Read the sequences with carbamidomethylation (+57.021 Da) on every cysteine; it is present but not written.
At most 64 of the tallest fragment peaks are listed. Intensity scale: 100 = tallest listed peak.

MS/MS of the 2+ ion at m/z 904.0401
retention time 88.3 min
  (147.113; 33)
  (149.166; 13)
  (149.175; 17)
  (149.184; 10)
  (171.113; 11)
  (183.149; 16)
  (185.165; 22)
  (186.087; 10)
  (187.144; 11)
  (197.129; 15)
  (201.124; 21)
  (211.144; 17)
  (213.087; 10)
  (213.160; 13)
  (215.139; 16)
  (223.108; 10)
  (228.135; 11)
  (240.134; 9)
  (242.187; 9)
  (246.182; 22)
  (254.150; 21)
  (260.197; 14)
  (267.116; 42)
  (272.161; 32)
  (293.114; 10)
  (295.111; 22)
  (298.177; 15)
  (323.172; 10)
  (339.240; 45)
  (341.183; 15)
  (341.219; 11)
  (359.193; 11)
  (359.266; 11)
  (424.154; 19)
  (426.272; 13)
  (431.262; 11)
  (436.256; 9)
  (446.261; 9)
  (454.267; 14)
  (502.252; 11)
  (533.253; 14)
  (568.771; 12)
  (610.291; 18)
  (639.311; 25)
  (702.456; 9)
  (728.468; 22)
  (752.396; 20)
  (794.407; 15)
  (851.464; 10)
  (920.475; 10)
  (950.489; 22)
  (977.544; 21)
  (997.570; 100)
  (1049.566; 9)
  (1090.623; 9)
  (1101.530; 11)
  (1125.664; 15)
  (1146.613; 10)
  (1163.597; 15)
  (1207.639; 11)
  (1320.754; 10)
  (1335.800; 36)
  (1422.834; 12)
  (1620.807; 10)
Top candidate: LGTLSPLKPGDLGAQIVK (99%)
Molecular formula: C82H143N21O24 | Calculated mass: 1806.0615 Da | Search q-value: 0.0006 | Organism: Fusobacterium nucleatum | Neutral mass: 1806.066 Da | Cleavage: one end was not made by the enzyme | Residues whose order the peaks leave open: L1-G2, P6-L7, P9-D11, L12-A14
Peak assignments: y(1) = 147.113; y(2) = 246.182; y(3) = 359.266; y(7) = 728.468; y(10) = 997.570; y(11) = 1125.664; y(13) = 1335.800; y(14) = 1422.834; b(2) = 171.113; b(3) = 272.161; b(14) = 1320.754; b(3)-H2O = 254.150; b(5)-H2O = 454.267; LSP internal = 298.177; PLK internal = 339.240; QIV internal = 341.219; GTLS internal = 359.193; SPLK internal = 426.272

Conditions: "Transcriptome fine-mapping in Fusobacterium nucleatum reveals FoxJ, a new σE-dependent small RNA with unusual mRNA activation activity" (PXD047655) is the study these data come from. The origin of the sample is Fusobacterium nucleatum subsp. nucleatum ATCC 23726. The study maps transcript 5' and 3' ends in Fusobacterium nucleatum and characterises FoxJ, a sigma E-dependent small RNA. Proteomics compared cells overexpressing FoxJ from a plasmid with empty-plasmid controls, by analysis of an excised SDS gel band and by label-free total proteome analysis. Conditions of this sample: strain: ATCC 23726; material: cells; genome: NZ_CP028109.1. The protease here was trypsin. MS instrument: Orbitrap Fusion | fragmentation: HCD.